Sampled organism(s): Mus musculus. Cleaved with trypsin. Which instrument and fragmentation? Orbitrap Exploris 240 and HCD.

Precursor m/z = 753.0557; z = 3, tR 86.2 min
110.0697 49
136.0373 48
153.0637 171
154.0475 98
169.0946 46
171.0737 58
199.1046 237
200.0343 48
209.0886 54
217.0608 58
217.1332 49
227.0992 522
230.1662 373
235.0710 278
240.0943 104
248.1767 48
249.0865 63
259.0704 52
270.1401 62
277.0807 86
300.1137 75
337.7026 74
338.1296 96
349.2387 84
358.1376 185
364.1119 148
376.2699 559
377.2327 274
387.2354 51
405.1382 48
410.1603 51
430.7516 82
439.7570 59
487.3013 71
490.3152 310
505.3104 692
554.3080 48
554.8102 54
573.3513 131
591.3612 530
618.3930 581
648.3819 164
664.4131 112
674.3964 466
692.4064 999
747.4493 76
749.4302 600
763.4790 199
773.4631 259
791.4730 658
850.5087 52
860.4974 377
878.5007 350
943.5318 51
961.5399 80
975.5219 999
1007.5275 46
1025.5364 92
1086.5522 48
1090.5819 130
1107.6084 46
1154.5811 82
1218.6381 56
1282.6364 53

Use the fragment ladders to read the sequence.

Precursor: m/z 753.0557; charge: 3+; neutral mass: 2256.145 Da.

With water plus a proton (19.018) as the starting point, the y ladder from the C-terminus reads:
y1 376.2699: +357.2521 = K(+229.16)
y2 505.3104: +129.0405 = E
y3 618.3930: +113.0826 = L/I
y4 749.4302: +131.0372 = M
y6 975.5219: +226.0917 = a gap (could be E + P, in either order)
The whole peptide (MH+) lies 1281.63 above the last y ion, matching residues not identified by this step

Beginning at a proton (1.007), read the b ions from the N-terminus:
b1 377.2327: +376.2254 = F with the terminal +229.16
b2 490.3152: +113.0825 = L/I
b3 591.3612: +101.0460 = T
b4 692.4064: +101.0452 = T
b5 791.4730: +99.0666 = V
b6 878.5007: +87.0277 = S
b7 1025.5364: +147.0357 = M(+15.99)
b8 1154.5811: +129.0447 = E
b9 1282.6364: +128.0553 = Q

These steps get as far as (tmt)-FLTTVSM(ox)EQ[226.0917]MLEK(tmt), leaving the gaps open. L is written for L/I.

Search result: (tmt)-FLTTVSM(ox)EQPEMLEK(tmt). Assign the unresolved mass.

226.0917 = PE (calculated 226.095)
Peptide mass: 2256.179 Da (calculated).

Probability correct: 0.99
Marked peaks: {"199.1046": "int PE-CO", "209.0886": "int PE-H2O", "217.0608": "int SM(ox)-H2O", "227.0992": "int PE", "230.1662": "tag ion", "235.0710": "int SM(ox)", "249.0865": "int M(ox)E-CO", "259.0704": "int M(ox)E-H2O", "277.0807": "int M(ox)E", "349.2387": "a1", "358.1376": "int PEM", "364.1119": "int SM(ox)E", "376.2699": "y1", "377.2327": "b1", "405.1382": "int M(ox)EQ", "487.3013": "y2-H2O", "490.3152": "b2", "505.3104": "y2", "573.3513": "b3-H2O", "591.3612": "b3", "618.3930": "y3", "664.4131": "a4", "674.3964": "b4-H2O", "692.4064": "b4", "749.4302": "y4", "763.4790": "a5", "773.4631": "b5-H2O", "791.4730": "b5", "850.5087": "a6", "860.4974": "b6-H2O", "878.5007": "b6", "961.5399": "b7-CH4SO", "975.5219": "y6", "1007.5275": "b7-H2O", "1025.5364": "b7", "1086.5522": "y7-NH3", "1090.5819": "b8-CH4SO", "1154.5811": "b8", "1218.6381": "b9-CH4SO", "1282.6364": "b9"}